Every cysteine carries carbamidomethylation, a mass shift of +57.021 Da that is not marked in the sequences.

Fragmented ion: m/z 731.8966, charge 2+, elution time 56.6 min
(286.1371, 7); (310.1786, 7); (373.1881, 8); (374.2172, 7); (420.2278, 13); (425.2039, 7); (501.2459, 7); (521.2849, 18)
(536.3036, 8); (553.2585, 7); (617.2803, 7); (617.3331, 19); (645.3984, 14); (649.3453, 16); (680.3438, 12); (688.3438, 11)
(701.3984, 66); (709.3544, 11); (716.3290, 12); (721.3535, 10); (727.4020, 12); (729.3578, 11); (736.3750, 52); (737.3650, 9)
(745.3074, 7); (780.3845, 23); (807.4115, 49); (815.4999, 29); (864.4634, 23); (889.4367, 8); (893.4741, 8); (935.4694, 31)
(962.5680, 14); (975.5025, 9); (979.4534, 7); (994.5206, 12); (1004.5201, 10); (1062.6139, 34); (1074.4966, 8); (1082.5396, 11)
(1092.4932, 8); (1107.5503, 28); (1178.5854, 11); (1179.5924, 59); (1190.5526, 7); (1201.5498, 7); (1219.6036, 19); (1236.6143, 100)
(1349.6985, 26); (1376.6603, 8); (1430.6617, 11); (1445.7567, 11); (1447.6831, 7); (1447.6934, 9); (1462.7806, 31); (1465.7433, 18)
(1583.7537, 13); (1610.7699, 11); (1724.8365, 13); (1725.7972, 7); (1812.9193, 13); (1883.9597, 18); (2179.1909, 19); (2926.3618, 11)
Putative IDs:
* IIGPFQASQFAQR - very strong
Mods: none
Chemical formula: C67H103N19O18
Calculated mass: 1461.7728 Da
Error: +4.0 ppm
Matched intensity: 37%
Backbone bonds with an ion: 10 of 12
Order not shown by the fragments: A11-R13
Peak assignments: 373.19 (int(PFQ)) | 374.22 (y3+) | 521.28 (y4+) | 649.35 (y5+) | 736.38 (y6+) | 807.41 (y7+) | 935.47 (y8+) | 1082.54 (y9+) | 1179.59 (y10+) | 1236.61 (y11+) | 1349.70 (y12+) | 1462.78 (prec+)

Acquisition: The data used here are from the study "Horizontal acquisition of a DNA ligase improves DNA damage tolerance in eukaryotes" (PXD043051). Species: Adineta vaga. enzyme=trypsin. Which instrument? timsTOF Pro.